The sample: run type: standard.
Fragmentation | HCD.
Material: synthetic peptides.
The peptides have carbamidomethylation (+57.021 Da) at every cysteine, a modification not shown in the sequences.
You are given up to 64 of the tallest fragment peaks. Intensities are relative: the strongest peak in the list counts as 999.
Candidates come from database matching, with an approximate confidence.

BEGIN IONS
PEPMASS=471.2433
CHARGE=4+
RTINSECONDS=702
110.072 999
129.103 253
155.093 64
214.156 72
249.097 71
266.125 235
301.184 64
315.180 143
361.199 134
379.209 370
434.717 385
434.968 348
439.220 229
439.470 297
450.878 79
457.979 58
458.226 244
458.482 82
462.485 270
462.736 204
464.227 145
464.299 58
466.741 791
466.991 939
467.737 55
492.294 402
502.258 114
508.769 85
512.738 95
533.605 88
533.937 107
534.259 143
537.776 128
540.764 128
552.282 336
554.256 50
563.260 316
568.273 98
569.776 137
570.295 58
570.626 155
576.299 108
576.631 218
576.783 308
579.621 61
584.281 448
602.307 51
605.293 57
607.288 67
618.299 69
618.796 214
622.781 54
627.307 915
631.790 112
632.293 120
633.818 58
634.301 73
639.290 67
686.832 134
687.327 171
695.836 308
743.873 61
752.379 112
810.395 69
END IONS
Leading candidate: HQIIHTGERPYRCSK
P(correct): 90%
Competing matches: none
Modified residues: only the fixed ones
Elemental formula: C80H128N28O23S
Theoretical neutral mass: 1880.9428 Da
Share of listed intensity explained: 54%
Bond coverage: 6 of 14
Peaks accounted for:
immonium H 110.07
y1-H2O 129.10
b2-NH3 249.10
b2 266.13
b5²⁺ 315.18
b3-H2O 361.20
b3 379.21
y11³⁺ 464.23
a4 464.30
precursor-H2O⁴⁺ 466.74
precursor-NH3⁴⁺ 466.99
b4 492.29
y9-NH3²⁺ 568.27
y9²⁺ 576.78
y10-H2O²⁺ 618.30
y10-NH3²⁺ 618.80
y10²⁺ 627.31
y11-H2O²⁺ 686.83
y11-NH3²⁺ 687.33
y11²⁺ 695.84
y12²⁺ 752.38
y6 810.40